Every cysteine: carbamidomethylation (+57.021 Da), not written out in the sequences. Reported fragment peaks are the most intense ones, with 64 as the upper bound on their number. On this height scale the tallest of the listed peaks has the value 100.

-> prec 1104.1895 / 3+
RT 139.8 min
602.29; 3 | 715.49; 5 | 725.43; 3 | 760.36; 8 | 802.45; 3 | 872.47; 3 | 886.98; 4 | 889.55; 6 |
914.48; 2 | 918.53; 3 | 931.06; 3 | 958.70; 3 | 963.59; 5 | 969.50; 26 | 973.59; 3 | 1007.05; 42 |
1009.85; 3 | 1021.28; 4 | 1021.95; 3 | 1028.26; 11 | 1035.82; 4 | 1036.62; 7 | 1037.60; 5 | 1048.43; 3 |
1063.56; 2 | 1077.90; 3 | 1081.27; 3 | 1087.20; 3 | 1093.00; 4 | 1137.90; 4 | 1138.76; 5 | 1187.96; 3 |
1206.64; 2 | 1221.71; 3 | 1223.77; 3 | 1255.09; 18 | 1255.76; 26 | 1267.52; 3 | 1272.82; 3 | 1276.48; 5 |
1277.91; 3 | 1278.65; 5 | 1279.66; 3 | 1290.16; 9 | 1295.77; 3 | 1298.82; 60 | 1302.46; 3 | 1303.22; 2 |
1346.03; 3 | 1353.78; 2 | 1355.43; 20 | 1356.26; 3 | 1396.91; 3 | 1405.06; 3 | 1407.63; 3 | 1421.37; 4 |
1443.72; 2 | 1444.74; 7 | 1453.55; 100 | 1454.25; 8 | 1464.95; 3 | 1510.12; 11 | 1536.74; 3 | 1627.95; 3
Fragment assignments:
760.36 y6
889.55 y7 +E
1221.71 y10 +GQF
1278.65 y11 +G
1407.63 y12 +E
1536.74 y13 +E
1206.64 y21 2+
1255.09 y22 2+ +P
1298.82 y23 2+ +S
1355.43 y24 2+ +I
1453.55 y26 2+ +PV
969.50 y26 3+
1510.12 y27 2+ +L
1007.05 y27 3+
602.29 b5
715.49 b6 +I
802.45 b7 +S
1443.72 b26 2+
872.47 y7-NH3
1353.78 b12-NH3
1279.66 y11 13C
Top hit: YELPVISPIDDKGVFTEEGGQFEGMFYDK
Certainty: 99%
Could also be: none found
Mods: none
Molecular formula: C152H220N32O49S
Calculated mass: 3309.5428 Da
Precursor mass error: +1.2 ppm
Matched intensity: 63%
Backbone bonds with an ion: 13 of 28
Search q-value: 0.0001

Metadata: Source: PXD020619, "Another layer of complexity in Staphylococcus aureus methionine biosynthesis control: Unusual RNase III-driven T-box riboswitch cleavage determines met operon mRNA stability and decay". Organism of origin: Staphylococcus aureus subsp. aureus str. Newman. Glass-bead lysis, TCEP reduction, iodoacetamide alkylation, tryptic in-solution digest, C18 ZipTip desalting; nanoLC (20 cm C18, 180 min acetonitrile gradient) on Orbitrap Elite/Velos Pro, full scan at 60,000 resolution, top-20 CID MS/MS in ion trap. The peptides come from proteins digested with trypsin. Precursor fragmentation: CID. Fragments were measured at unit resolution, so match them within 0.5 m/z.